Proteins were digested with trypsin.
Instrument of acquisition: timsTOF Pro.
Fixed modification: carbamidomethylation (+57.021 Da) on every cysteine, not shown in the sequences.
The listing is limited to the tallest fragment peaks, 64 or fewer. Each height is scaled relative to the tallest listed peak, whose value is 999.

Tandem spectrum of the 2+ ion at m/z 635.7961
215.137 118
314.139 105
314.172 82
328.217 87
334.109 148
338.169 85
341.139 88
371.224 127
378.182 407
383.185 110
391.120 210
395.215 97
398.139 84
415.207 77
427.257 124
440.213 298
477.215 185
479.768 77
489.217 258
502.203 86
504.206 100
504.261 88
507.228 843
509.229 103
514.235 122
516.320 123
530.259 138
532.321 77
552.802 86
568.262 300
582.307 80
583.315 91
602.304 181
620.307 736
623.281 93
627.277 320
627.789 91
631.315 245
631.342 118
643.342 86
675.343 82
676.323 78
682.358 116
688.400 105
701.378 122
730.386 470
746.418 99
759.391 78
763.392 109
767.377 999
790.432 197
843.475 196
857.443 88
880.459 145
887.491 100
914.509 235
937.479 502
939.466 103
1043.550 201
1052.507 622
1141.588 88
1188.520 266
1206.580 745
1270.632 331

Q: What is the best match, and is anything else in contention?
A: M(ox)ADGLFLECAK
Estimated confidence: confident

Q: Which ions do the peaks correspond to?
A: 378.182 (y3) | 507.228 (y4) | 620.307 (y5) | 767.377 (y6) | 880.459 (y7) | 937.479 (y8) | 1052.507 (y9) | 334.109 (b3) | 391.120 (b4) | 504.206 (b5) | 489.217 (y4-H2O) | 602.304 (y5-H2O) | 440.213 (b5-CH4SO) | 627.277 (prec-NH3++)

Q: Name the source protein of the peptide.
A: Isocitrate dehydrogenase [NAD] subunit 2, mitochondrial (idh2, Q9USP8), residues 220 to 230.

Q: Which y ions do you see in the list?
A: y3, y4, y5, y6, y7, y8 and y9.